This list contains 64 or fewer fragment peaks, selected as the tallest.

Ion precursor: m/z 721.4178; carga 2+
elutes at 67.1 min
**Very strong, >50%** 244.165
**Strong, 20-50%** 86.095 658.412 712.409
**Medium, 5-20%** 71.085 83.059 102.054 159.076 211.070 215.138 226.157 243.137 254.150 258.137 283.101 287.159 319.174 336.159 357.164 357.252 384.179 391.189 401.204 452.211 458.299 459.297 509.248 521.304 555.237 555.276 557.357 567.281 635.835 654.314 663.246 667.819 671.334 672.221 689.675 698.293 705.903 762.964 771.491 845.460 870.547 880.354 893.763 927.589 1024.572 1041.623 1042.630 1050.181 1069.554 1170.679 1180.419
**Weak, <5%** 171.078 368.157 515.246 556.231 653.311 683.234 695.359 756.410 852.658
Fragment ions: y2 at 244.165, y3 at 357.252, y4 at 458.299, y5 at 557.357, y6 at 658.412, y7 at 771.491, y9 at 927.589, y10 at 1041.623, y11 at 1170.679, b2 at 159.076, b4 at 401.204, b5 at 515.246, b7 at 671.334, y2-18 at 226.157, b3-18 at 254.150, b6-17 at 555.237, b7-17 at 654.314, prec-18^2 at 712.409, int(LT) at 215.138, immonium L/I at 86.095, immonium E at 102.054, y10 isotope at 1042.630
Proposed peptides:
* ASLENGVLTVTIPK (98%)
Precursor mass error: +1.6 ppm
Intensity explained: 57%
Bond coverage: 10 of 13
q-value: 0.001
Order not fixed by the main ion series: A1-S2, G6-V7, P13-K14

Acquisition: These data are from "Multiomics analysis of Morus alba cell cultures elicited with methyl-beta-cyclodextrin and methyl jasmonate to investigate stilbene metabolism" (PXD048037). The sample is from Morus alba. The sample: material: suspension culture cells; extract: total protein, phenol extraction, tryptic digest; treatment: control (unelicited); time: 72 h. Protease: trypsin. Instrument = 6550 iFunnel Q-TOF LC/MS; fragmentation = CID.